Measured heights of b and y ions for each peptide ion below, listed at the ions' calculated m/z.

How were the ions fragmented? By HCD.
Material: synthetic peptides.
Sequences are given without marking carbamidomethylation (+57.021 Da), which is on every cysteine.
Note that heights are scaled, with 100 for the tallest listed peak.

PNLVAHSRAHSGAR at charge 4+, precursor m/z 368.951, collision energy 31
<peaks>
175.119;20% y1
212.103;24% b2
303.178;11% y3
325.187;11% b3
326.837;20% y9(3+)
350.516;22% y10(3+)
383.539;9% y11(3+)
390.210;13% y4
421.223;53% y8(2+)
459.248;4% y13(3+)
489.752;41% y9(2+)
525.271;100% y10(2+)
527.268;6% y5
574.805;76% y11(2+)
598.306;4% y6
631.347;4% y12(2+)
632.352;4% b6
</peaks>

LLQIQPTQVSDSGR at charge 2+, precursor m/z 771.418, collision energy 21
<peaks>
175.119;1% y1
227.175;7% b2
232.140;1% y2
319.172;4% y3
355.234;55% b3
434.199;2% y4
468.318;27% b4
473.733;2% y9(2+)
521.231;9% y5
537.762;4% y10(2+)
594.304;2% y11(2+)
596.377;47% b5
620.300;5% y6
658.334;30% y12(2+)
693.429;1% b6
714.876;4% y13(2+)
748.358;2% y7
794.477;1% b7
849.406;2% y8
922.536;2% b8
946.459;100% y9
1021.604;3% b9
1074.517;30% y10
1108.636;1% b10
1187.601;17% y11
1223.663;1% b11
1310.695;1% b12
1315.660;2% y12
1367.717;1% b13
</peaks>

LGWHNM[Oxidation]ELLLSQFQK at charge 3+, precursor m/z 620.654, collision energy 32
<peaks>
147.113;19% y1
171.113;4% b2
275.171;13% y2
375.711;3% y6(2+)
378.168;4% b6(2+)
422.240;26% y3
442.690;28% b7(2+)
499.232;25% b8(2+)
550.298;13% y4
555.774;8% b9(2+)
637.330;100% y5
750.414;92% y6
755.329;5% b6
793.395;6% b13(2+)
863.499;63% y7
873.935;19% y14(2+)
884.372;59% b7
976.583;11% y8
997.456;50% b8
1110.540;26% b9
</peaks>

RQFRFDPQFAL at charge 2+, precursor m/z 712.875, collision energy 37
<peaks>
132.102;2% y1
203.139;3% y2
285.167;2% b2
425.720;100% b6(2+)
432.235;2% b3
538.275;4% b8(2+)
575.319;10% y5
611.809;3% b9(2+)
735.405;3% b5
850.432;19% b6
947.485;2% b7
</peaks>

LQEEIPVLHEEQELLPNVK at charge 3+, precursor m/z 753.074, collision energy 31
<peaks>
147.113;27% y1
242.150;62% b2
246.181;11% y2
360.224;4% y3
371.193;13% b3
457.277;100% y4
500.235;15% b4
570.361;11% y5
668.349;26% y11(2+)
683.445;8% y6
724.891;19% y12(2+)
812.488;8% y7
822.951;74% y14(2+)
940.546;6% y8
949.499;5% b16(2+)
1006.520;6% b17(2+)
1008.536;28% y17(2+)
1069.589;9% y9
1188.626;22% b10
1198.631;12% y10
1335.690;16% y11
</peaks>

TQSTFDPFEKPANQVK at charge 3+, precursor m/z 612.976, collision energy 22
<peaks>
147.113;1% y1
230.114;33% b2
246.181;1% y2
317.146;3% b3
328.690;1% y6(2+)
392.737;1% y7(2+)
418.193;1% b4
457.259;1% y8(2+)
530.793;1% y9(2+)
565.262;1% b5
579.319;28% y10(2+)
636.833;3% y11(2+)
656.373;3% y6
680.289;4% b6
710.367;6% y12(2+)
760.891;10% y13(2+)
784.468;1% y7
804.407;100% y14(2+)
845.907;1% b15(2+)
868.436;1% y15(2+)
913.510;1% y8
924.410;1% b8
1053.452;1% b9
1157.631;1% y10
</peaks>

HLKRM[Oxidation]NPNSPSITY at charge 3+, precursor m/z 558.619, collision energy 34
<peaks>
182.081;100% y1
251.150;33% b2
268.177;1% b4(2+)
283.129;67% y2
379.245;1% b3
398.716;2% b6(2+)
447.242;1% b7(2+)
504.264;10% b8(2+)
547.780;37% b9(2+)
580.298;1% y5
596.306;8% b10(2+)
639.822;59% b11(2+)
696.364;23% b12(2+)
746.888;7% b13(2+)
796.425;4% b6
893.477;1% b7
1007.520;2% b8
1094.552;2% b9
1278.637;1% b11
</peaks>

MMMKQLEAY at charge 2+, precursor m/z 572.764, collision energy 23
<peaks>
182.081;100% y1
253.118;79% y2
263.088;49% b2
382.161;6% y3
382.187;2% b6(2+)
394.129;8% b3
441.723;2% y7(2+)
446.708;25% b7(2+)
482.227;24% b8(2+)
495.245;2% y4
507.243;5% y8(2+)
522.224;3% b4
623.304;4% y5
650.282;9% b5
751.398;20% y6
763.366;20% b6
882.439;73% y7
892.409;70% b7
963.446;59% b8
1013.479;23% y8
</peaks>

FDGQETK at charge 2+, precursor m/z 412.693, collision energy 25
<peaks>
147.113;8% y1
248.160;15% y2
263.103;37% b2
320.124;1% b3
377.203;6% y3
448.183;1% b4
505.262;3% y4
562.283;100% y5
677.310;98% y6
</peaks>

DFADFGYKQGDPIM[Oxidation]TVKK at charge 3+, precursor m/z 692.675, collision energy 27
<peaks>
147.113;9% y1
263.103;60% b2
275.208;2% y2
334.140;16% b3
416.752;43% y7(2+)
449.167;14% b4
474.265;2% y8(2+)
475.324;3% y4
502.776;2% y9(2+)
596.235;3% b5
622.359;9% y5
630.853;7% y11(2+)
712.384;7% y12(2+)
740.895;39% y13(2+)
814.429;43% y14(2+)
832.496;30% y7
871.943;61% y15(2+)
907.461;100% y16(2+)
944.415;2% b8
1004.544;6% y9
1132.603;3% y10
1244.522;13% b11
</peaks>